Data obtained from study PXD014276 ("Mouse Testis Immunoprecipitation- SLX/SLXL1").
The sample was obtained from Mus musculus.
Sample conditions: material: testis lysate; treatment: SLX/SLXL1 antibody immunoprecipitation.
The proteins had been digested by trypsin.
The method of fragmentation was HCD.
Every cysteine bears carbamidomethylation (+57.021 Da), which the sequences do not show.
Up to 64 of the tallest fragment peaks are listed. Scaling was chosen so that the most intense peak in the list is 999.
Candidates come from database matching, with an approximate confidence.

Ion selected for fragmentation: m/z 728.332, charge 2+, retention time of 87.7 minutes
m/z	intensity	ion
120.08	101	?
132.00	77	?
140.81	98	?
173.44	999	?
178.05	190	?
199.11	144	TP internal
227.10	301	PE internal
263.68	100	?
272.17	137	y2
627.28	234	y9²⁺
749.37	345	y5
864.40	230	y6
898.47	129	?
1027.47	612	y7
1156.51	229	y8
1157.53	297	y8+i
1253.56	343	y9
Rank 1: TTPEYDYQWPR 99%
PTMs: none
Elemental formula: C67H90N16O21
Intensity explained: 63%
Bonds covered: 6 of 10
From protein: Phosphorylase b kinase regulatory subunit alpha, liver isoform (Phka2, Q8BWJ3)